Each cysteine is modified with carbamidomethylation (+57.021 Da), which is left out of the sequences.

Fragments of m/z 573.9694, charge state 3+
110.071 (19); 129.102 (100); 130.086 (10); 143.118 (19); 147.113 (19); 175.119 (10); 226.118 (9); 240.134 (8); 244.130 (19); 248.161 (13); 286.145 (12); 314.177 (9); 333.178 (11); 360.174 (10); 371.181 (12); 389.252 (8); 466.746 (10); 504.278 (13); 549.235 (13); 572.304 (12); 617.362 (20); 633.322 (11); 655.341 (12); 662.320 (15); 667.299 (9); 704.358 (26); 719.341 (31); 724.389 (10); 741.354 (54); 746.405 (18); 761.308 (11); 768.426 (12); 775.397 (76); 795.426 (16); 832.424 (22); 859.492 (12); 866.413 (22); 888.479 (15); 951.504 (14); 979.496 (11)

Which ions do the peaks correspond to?
147.113 -> y1, 389.252 -> y3, 504.278 -> y4, 633.322 -> y5, 704.358 -> y6, 775.397 -> y7, 888.479 -> y8, 572.304 -> b6, 719.341 -> b7, 360.174 -> b7^2, 832.424 -> b8, 129.102 -> y1-H2O, 130.086 -> y1-NH3, 244.130 -> y2-NH3, 655.341 -> b7-CH4SO, 768.426 -> b8-CH4SO, 143.118 -> a2

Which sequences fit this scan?
GIKSEGM(ox)LIAAEDKNK
Probability: 99%

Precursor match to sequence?
theoretical_mz=573.9697; error=-0.5 ppm.

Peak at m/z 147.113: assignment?
m/z: 147.113 | Ion: y1 | Description: the last residue (K), charge 1+